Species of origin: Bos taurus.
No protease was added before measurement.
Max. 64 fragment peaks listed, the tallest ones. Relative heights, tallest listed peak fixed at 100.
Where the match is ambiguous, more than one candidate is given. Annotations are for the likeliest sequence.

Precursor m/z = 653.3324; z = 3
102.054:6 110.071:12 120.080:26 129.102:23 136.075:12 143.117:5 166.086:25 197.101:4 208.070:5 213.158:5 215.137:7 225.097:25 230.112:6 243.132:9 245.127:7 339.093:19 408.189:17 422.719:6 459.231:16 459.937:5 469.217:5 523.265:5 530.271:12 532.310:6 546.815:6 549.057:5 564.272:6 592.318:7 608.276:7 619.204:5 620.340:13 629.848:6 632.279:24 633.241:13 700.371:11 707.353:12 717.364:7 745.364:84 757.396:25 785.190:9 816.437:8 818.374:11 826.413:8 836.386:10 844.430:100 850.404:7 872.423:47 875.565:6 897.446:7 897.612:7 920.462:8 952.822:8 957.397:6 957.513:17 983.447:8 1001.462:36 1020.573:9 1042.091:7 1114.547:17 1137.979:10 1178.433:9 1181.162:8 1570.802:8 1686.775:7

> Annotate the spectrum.
- 166.086: y1+ +F
- 459.231: y4+ +HGV
- 530.271: y5+ +A
- 700.371: y7+ +GL
- 757.396: y8+ +G
- 872.423: y9+ +D
- 1001.462: y10+ +E
- 1114.547: y11+ +L
- 225.097: b2+ +SH
- 469.217: b4+ +PF
- 632.279: b5+ +Y
- 745.364: b6+ +L
- 844.430: b7+ +V
- 422.719: b7++
- 957.513: b8+ +L
- 983.447: y10-H2O+
- 826.413: b7-H2O+
- 197.101: a2+
- 717.364: a6+
- 816.437: a7+
- 213.158: LV internal
- 215.137: LE-CO internal
- 243.132: LE internal
- 245.127: PF internal
- 408.189: PFY internal
- 620.340: PFYLV internal
- 102.054: immonium E
- 110.071: immonium H
- 120.080: immonium F
- 136.075: immonium Y

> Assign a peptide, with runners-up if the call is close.
SHPFYLVLEDGGLAHGVF, 99%